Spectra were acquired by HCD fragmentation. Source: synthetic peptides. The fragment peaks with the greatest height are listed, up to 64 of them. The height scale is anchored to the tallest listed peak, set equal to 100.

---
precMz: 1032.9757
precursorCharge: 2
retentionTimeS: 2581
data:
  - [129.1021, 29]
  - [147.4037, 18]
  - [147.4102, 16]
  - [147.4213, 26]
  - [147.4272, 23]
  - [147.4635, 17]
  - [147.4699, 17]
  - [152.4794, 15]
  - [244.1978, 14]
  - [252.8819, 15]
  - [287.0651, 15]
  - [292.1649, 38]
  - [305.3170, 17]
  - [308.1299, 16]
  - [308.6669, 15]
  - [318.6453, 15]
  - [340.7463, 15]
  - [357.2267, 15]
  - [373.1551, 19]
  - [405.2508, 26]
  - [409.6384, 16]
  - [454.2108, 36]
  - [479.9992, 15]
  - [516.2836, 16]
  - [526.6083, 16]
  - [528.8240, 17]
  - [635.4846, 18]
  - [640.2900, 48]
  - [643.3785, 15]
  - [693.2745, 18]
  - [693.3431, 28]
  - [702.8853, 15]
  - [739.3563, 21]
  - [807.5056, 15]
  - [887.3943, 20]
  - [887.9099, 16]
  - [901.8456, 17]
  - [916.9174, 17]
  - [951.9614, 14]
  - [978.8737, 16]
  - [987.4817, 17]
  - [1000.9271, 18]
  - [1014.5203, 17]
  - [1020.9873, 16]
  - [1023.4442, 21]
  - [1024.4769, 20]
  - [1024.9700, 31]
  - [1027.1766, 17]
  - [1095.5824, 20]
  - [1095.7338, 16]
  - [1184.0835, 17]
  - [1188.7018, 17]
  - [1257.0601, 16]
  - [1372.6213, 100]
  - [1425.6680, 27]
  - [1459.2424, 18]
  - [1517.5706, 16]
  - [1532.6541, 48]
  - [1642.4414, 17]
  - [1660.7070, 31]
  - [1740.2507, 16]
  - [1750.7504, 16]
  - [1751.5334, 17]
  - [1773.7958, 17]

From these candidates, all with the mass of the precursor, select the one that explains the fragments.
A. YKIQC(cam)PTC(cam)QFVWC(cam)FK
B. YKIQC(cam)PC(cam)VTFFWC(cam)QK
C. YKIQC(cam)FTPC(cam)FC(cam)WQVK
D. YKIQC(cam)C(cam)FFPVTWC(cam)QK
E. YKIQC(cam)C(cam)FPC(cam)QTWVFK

YKIQC(cam)PTC(cam)QFVWC(cam)FK, listed as A.

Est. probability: 99%
Peak identities:
y1-H2O	129.1021
b2	292.1649
b3	405.2508
y3	454.2108
b4-NH3	516.2836
y4	640.2900
b5	693.3431
y5	739.3563
y13 2+	887.3943
precursor-NH3 2+	1024.4769
precursor-NH3 2+ isotope	1024.9700
y10	1372.6213
b11	1425.6680
y11	1532.6541
y12	1660.7070
y13	1773.7958